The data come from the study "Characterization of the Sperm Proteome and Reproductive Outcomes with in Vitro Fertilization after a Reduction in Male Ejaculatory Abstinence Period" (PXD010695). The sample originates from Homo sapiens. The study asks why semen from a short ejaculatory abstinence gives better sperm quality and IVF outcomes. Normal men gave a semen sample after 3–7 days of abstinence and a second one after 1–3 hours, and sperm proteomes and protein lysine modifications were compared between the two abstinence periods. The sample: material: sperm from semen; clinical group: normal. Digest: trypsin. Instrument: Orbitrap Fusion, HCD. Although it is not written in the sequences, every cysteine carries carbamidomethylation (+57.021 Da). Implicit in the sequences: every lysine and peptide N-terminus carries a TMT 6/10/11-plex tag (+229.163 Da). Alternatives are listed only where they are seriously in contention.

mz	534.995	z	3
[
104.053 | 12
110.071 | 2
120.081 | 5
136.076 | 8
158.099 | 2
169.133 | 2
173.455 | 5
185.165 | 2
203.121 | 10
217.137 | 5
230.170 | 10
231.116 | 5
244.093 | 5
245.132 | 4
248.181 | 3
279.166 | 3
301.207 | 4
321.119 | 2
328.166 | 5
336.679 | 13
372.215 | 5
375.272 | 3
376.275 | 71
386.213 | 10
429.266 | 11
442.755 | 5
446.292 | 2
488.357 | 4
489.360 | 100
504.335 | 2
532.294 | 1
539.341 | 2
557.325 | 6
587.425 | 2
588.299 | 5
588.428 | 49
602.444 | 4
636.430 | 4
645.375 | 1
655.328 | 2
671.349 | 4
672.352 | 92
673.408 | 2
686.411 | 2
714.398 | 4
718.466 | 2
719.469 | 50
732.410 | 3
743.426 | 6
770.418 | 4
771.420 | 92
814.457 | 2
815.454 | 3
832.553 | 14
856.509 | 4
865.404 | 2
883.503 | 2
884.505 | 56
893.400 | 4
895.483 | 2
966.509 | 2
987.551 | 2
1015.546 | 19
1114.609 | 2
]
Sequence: AQQDVIMVLK (99%)
Elemental formula: C66[13C]8H129N15[15N]2O19S | Calculated monoisotopic mass: 1601.9580 Da | Explained intensity: 82% | Cleavages seen: 9 of 9 | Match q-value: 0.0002 | Source protein: Lipopolysaccharide-responsive and beige-like anchor protein (LRBA, P50851) | Position in protein: 2504-2513 | Precursor neutral mass: 1601.963 Da | Order taken from the database: none
Fragment annotation:
104.053	Imm-M
203.121	int. MV-CO
217.137	int. IM-CO
230.170	cleaved tag
231.116	int. MV
244.093	int. QD
245.132	int. IM
301.207	b1
376.275	y1
429.266	b2
489.360	y2
557.325	b3
588.428	y3
655.328	b4-NH3
672.352	b4
719.469	y4
743.426	a5
771.420	b5
832.553	y5
856.509	a6
884.505	b6
987.551	a7
1015.546	b7
1114.609	b8